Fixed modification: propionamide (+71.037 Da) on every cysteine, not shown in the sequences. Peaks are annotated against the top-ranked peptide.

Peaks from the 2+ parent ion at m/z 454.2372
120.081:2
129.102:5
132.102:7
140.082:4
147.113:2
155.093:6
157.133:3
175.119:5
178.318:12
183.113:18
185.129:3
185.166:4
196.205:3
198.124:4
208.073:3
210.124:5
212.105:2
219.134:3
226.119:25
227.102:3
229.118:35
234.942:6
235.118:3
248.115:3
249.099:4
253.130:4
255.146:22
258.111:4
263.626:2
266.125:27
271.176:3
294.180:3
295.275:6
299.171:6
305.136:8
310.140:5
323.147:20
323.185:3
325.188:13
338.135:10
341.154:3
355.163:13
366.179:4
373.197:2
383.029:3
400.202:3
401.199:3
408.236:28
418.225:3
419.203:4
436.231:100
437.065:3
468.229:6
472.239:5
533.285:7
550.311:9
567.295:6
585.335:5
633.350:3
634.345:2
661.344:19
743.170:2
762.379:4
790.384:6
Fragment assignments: y4 = 472.239 | b2 +HQ = 266.125 | b3 +G = 323.147 | b4 +L = 436.231 | b5 +P = 533.285 | b6 +Q = 661.344 | b7 +E = 790.384 | y2-H2O = 229.118 | b2-H2O = 248.115 | b2-NH3 = 249.099 | b3-H2O = 305.136 | b4-H2O = 418.225 | b4-NH3 = 419.203 | a4 = 408.236 | a6 = 633.350 | int. PQ-CO = 198.124 | int. PQ = 226.119 | int. QE = 258.111 | int. QGL = 299.171 | int. PQE = 355.163
Rank 1: HQGLPQEV [secure, 99%]
Mods: none | Share of listed intensity explained: 58% | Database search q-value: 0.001

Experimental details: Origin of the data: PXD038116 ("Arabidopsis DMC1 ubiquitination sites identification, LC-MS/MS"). The study asks how the meiotic recombinase DMC1 of Arabidopsis is ubiquitinated and degraded. Recombinant DMC1 expressed in and purified from E. coli was ubiquitinated in vitro and analysed by LC-MS/MS to map ubiquitinated lysines. Enzymatic digestion was performed using trypsin. Recorded on Orbitrap Fusion Lumos.